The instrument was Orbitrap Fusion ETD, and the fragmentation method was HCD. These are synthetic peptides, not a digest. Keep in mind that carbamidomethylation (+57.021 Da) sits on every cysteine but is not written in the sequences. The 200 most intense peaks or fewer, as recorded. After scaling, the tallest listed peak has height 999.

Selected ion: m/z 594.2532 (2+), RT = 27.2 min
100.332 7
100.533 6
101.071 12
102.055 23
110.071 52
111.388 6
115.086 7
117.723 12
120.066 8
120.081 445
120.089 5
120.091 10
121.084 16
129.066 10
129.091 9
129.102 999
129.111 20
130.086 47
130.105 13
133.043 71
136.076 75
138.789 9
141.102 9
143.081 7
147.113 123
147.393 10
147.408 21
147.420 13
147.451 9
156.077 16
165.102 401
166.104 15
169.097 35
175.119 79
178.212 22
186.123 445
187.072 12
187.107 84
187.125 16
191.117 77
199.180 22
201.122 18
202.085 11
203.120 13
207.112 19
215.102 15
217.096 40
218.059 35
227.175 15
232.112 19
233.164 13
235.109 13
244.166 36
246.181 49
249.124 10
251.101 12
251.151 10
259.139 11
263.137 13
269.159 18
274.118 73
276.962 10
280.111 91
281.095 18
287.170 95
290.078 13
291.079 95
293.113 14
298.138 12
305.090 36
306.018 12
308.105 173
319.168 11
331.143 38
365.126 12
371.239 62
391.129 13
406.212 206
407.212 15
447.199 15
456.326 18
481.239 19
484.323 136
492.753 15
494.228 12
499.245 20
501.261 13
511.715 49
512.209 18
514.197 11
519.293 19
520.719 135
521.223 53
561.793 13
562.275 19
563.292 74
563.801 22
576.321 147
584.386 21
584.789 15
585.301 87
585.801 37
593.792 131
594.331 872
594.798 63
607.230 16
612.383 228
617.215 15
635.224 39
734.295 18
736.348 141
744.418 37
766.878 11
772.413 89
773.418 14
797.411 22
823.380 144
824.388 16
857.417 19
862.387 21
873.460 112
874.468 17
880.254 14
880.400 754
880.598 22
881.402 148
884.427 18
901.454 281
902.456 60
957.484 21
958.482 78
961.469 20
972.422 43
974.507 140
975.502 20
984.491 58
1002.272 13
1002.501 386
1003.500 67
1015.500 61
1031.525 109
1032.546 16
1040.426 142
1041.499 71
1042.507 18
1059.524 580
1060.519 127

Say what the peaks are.
147.113 -> y1+; 246.181 -> y2+; 406.212 -> y3+; 519.293 -> y4+; 576.321 -> y5+; 736.348 -> y6+; 823.380 -> y7+; 880.400 -> y8+; 1040.426 -> y9+; 520.719 -> y9++; 308.105 -> b2+; 365.126 -> b3+; 129.102 -> y1-H2O+; 130.086 -> y1-NH3+; 862.387 -> y8-H2O+; 511.715 -> y9-H2O++; 512.209 -> y9-NH3++; 280.111 -> a2+; 305.090 -> internal CGS; 331.143 -> internal CGI; 120.081 -> F immonium; 133.043 -> C(cam) immonium; 121.084 -> F immonium M+1; 130.105 -> y1-H2O+ M+1; 407.212 -> y3+ M+1; 521.223 -> y9++ M+1; 824.388 -> y7+ M+1; 881.402 -> y8+ M+1

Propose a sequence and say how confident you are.
FCGSCGICVK
Assignment confidence: 0.99